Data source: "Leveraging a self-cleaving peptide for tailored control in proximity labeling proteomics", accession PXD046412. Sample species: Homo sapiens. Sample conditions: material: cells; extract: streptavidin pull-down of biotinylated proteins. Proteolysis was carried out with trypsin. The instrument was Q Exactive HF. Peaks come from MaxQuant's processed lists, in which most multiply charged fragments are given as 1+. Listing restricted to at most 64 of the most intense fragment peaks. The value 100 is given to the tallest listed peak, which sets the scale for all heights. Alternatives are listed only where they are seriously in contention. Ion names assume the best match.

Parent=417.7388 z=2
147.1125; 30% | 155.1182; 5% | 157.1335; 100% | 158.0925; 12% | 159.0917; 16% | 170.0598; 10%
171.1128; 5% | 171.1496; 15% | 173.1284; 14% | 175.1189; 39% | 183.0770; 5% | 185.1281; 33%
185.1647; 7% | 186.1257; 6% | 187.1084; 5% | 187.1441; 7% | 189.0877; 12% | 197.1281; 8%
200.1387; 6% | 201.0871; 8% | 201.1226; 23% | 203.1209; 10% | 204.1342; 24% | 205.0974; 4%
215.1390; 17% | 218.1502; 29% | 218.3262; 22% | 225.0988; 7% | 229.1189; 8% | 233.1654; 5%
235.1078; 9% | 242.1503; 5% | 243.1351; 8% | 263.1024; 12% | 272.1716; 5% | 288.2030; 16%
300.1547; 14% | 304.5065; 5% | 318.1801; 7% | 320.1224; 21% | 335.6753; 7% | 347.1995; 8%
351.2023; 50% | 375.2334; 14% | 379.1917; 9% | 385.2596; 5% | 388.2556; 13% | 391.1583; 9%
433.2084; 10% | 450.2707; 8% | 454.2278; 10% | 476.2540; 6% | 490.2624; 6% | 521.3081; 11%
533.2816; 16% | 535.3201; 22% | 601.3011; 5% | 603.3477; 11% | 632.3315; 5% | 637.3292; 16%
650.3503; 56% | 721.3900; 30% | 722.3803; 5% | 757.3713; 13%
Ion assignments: 147.1125 (y_1+ +K), 218.1502 (y_2+ +A), 388.2556 (y_4+ +GL), 535.3201 (y_5+ +F), 650.3503 (y_6+ +D), 721.3900 (y_7+ +A), 185.1281 (b_2+ +LA), 300.1547 (b_3+ +D), 200.1387 (y_2-H2O+), 201.1226 (y_2-NH3+), 157.1335 (a_2+), 242.1503 (int(GLA)), 318.1801 (int(FGL)), 320.1224 (int(DFG)), 391.1583 (int(ADFG)), 433.2084 (int(DFGL))
Top candidate: LADFGLAK
Chance of being right: 45%
Competing matches: IADFGLAK - 45%
Observed mass: 833.463 Da